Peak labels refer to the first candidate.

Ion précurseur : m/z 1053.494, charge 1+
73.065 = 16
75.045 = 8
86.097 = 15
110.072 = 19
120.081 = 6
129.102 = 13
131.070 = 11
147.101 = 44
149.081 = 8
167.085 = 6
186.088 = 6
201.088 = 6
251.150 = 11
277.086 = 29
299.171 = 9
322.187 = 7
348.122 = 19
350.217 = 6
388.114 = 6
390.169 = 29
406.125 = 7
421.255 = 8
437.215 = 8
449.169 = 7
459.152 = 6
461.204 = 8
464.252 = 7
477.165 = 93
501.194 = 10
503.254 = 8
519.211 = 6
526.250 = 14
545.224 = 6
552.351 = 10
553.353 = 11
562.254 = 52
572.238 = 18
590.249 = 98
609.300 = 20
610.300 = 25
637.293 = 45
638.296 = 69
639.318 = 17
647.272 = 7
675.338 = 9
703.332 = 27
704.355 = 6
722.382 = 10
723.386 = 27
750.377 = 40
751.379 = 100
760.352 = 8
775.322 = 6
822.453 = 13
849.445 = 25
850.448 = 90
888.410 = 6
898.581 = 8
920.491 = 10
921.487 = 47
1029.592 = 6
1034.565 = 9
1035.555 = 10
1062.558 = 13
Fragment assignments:
- imm L/I, 86.097
- imm F, 120.081
- b(2), 201.088
- int. IGQ, 299.171
- b(3), 348.122
- int. EM(+15.99)E-H2O, 388.114
- int. M(+15.99)EI, 390.169
- int. EM(+15.99)E, 406.125
- a(4), 449.169
- b(4)-H2O, 459.152
- y(4), 464.252
- b(4), 477.165
- int. M(+15.99)EII, 503.254
- int. EM(+15.99)EI, 519.211
- b(5)-CH4SO, 526.250
- a(5), 562.254
- b(5)-H2O, 572.238
- b(5), 590.249
- a(6), 675.338
- b(6), 703.332
- b(7), 760.352
- b(8), 888.410
Peptide call: AEM(+15.99)EIIGQF
Chance of being right: 99%
Molecular formula: C46H72N10O16S; Share of listed intensity explained: 35%; Bonds covered: 7 of 8; Taxon: Homo sapiens; Measured neutral mass: 1052.487 Da

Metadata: Organism: Homo sapiens. Sample details: strain: HMy2.C1R transfected with HLA-B*40:02; material: B lymphoblastoid cells; extract: HLA class I-bound peptides (W6/32 immunoaffinity, acid elution). The analysis was done without digesting the sample with a protease. The mass spectrometer used was Q Exactive, with HCD as the fragmentation method.